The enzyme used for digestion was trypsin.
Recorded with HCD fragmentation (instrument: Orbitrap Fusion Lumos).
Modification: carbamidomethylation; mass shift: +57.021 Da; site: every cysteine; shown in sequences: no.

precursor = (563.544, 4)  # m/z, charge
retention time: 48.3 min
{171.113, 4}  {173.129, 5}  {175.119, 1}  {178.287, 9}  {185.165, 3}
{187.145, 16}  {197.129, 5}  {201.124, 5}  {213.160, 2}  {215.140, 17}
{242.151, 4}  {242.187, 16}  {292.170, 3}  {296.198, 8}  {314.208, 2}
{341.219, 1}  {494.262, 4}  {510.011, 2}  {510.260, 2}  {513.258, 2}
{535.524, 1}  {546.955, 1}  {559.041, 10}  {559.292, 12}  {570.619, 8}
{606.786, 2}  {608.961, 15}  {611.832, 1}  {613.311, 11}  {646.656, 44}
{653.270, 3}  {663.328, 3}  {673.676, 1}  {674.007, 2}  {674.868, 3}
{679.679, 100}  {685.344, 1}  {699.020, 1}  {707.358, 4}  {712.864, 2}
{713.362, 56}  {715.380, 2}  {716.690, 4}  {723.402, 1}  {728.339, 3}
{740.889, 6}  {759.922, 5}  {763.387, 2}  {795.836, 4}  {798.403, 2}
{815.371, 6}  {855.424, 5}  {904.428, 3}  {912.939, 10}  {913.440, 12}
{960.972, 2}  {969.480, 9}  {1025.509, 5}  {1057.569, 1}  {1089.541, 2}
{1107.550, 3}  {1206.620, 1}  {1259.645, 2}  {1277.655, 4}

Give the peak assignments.
175.119: y1; 613.311: y5; 728.339: y6; 815.371: y7; 1025.509: y9; 513.258: y9^2; 740.889: y13^2; 494.262: y13^3; 798.403: y14^2; 855.424: y15^2; 570.619: y15^3; 912.939: y16^2; 608.961: y16^3; 969.480: y17^2; 646.656: y17^3; 679.679: y18^3; 510.011: y18^4; 713.362: y19^3; 215.140: b2; 314.208: b3; 546.955: b15^3; 904.428: y16-17^2; 960.972: y17-17^2; 197.129: b2-18; 296.198: b3-18; 187.145: a2; 559.041: prec-18^4; 559.292: prec-17^4; 173.129: int(TV-28); 185.165: int(VL-28); 201.124: int(TV); 213.160: int(VL); 510.260: y18^4 isotope; 913.440: y16^2 isotope

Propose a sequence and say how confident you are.
ITVLDNDGNRKPISN(deam)GAFYR
Confidence: 99%
Also possible: none